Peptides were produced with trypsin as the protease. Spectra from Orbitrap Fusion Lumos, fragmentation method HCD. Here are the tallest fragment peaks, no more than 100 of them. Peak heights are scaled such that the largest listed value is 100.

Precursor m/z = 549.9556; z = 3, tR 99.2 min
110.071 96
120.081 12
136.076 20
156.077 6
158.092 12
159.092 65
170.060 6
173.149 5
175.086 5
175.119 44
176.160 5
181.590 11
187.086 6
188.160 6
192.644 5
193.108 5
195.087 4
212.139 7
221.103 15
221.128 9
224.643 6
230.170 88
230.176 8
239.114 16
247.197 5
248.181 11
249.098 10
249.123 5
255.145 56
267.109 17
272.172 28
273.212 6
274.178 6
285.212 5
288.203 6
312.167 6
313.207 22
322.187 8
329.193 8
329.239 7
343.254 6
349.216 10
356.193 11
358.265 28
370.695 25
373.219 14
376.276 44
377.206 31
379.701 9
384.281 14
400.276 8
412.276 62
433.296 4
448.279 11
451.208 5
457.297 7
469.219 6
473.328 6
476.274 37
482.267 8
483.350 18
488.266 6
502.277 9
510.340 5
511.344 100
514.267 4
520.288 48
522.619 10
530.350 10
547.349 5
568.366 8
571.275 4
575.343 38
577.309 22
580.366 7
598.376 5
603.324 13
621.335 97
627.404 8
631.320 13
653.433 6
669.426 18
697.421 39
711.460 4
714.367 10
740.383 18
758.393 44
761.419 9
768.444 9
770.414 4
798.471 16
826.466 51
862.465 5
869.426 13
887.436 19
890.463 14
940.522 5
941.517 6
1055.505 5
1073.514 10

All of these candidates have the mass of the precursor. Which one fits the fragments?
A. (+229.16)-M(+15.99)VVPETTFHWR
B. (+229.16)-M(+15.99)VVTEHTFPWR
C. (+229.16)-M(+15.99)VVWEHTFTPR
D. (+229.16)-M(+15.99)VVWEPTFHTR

Answer: C
A count of matched b and y ions gives 5 for A, 5 for B, 15 for C and 10 for D.

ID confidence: 0.99
Fragment annotation:
175.119: y1
272.172: y2
373.219: y3
520.288: y4
621.335: y5
758.393: y6
379.701: y6++
887.436: y7
1073.514: y8
377.206: b1
476.274: b2
575.343: b3
761.419: b4
890.463: b5
514.267: b6++
158.092: y1-NH3
255.145: y2-NH3
356.193: y3-NH3
502.277: y4-H2O
603.324: y5-H2O
740.383: y6-H2O
370.695: y6-H2O++
869.426: y7-H2O
1055.505: y8-H2O
412.276: b2-CH4SO
511.344: b3-CH4SO
697.421: b4-CH4SO
826.466: b5-CH4SO
448.279: a2
547.349: a3
862.465: a5
221.103: internal-HT-H2O
221.128: internal-TF-CO
239.114: internal-HT
249.098: internal-EH-H2O
249.123: internal-TF
267.109: internal-EH
110.071: imm H
120.081: imm F
159.092: imm W
230.170: whole tag